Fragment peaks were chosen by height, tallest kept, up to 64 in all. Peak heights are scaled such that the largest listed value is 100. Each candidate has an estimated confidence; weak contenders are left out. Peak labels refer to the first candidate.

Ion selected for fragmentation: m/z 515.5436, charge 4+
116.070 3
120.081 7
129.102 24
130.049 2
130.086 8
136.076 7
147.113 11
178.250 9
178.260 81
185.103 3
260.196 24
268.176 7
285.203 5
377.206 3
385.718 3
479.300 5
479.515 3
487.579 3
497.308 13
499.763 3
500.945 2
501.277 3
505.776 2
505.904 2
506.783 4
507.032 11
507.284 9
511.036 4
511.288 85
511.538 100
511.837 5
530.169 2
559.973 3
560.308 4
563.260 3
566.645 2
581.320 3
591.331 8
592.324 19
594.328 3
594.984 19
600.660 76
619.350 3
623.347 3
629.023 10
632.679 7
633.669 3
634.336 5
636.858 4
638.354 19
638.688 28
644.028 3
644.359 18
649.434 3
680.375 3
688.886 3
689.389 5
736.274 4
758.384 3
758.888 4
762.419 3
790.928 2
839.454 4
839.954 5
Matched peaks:
147.113 → y1
260.196 → y2
688.886 → y12++
762.419 → y13++
790.928 → y14++
839.454 → y15++
559.973 → y15+++
592.324 → y16+++
644.359 → y17+++
285.203 → b2
385.718 → b7++
500.945 → b13+++
600.660 → b16+++
638.354 → b17+++
129.102 → y1-H2O
130.086 → y1-NH3
636.858 → y11-NH3++
680.375 → y12-NH3++
268.176 → b2-NH3
377.206 → b7-NH3++
511.036 → prec-H2O++++
511.288 → prec-NH3++++
120.081 → imm F
501.277 → b13+++ 13C
511.538 → prec-NH3++++ 13C
560.308 → y15+++ 13C
638.688 → b17+++ 13C
689.389 → y12++ 13C
839.954 → y15++ 13C
Hits:
  KRPPGFSPFRSSRIGEIK - near certain
Mods: none
Molecular formula: C93H151N29O24
Mass error: -1.6 ppm
Matched intensity: 66%
Backbone bonds with an ion: 10 of 17
From protein: Kininogen-1 (KNG1, P01042)
Position in protein: 380-397
Protein's organism: Homo sapiens
Observed mass: 2058.145 Da
Stretches of unproven order: P8-R13, I14-E16

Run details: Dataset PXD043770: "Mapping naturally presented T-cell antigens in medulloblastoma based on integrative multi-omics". organism=Homo sapiens. Immunopeptidomics atlas of medulloblastoma: HLA class I and class II peptides were immunoprecipitated from tumors of patients and sequenced by LC-MS/MS to find tumor-associated antigens, compared against a benign immunopeptidome database and integrated with transcriptomic and epigenetic data. Each tumor gives HLA class I and, for some, class II eluates, often with repeated injections. The sample: material: brain tumor tissue; clinical group: medulloblastoma; extract: HLA class II immunoprecipitation (Tü39 and L243). Peptides analyzed as is, no protease digest. These are HCD spectra acquired on Orbitrap Fusion Lumos.